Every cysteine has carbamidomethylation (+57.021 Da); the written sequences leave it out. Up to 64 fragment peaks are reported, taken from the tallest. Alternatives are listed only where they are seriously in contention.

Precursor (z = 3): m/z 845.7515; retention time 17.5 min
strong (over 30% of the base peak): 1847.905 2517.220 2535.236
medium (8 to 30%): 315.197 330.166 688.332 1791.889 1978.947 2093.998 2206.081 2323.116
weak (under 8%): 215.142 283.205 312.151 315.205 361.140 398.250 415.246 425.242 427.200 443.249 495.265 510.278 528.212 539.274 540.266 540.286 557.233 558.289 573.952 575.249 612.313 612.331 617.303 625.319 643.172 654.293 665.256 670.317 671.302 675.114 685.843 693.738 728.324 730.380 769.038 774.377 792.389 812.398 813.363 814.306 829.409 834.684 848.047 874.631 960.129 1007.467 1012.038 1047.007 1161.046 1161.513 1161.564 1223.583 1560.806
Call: TIDLNMGTETPLTENHENPIPAK [0.90]
Precursor mass error: +0.2 ppm; Explained intensity: 60%; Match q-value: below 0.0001; Taxon: Saccharomyces cerevisiae; Observed mass: 2534.233 Da; Order taken from the database: T1-I2, G7-E9, P11-L12, T13-I20, P21-K23
Fragment assignments: prec = 2535.236, y17 = 1847.905, b3 = 330.166, y18 = 1978.947, y20 = 2206.081, b6 = 688.332, y13++ = 730.380, b5-NH3 = 540.266, b4 = 443.249, b6-H2O = 670.317, y19++ = 1047.007, y3 = 315.205, y21++ = 1161.046, y14 = 1560.806, b2 = 215.142, b5-H2O = 539.274, b4-H2O = 425.242, b6-NH3 = 671.302, b3-H2O = 312.151, y21+++ = 774.377, b7-NH3 = 728.324, y11++ = 625.319

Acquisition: The biological material was derived from Saccharomyces cerevisiae. Isolated vacuoles digested with the iST kit; label-free DDA-PASEF on a timsTOF Pro; searched against UniProt yeast with PEAKS Studio X at 1% FDR. Sample conditions: strain: BY4741; material: isolated vacuoles; genotype: vps35 deletion; time: stationary phase. Cleavage enzyme: trypsin. Analysis was carried out on timsTOF Pro.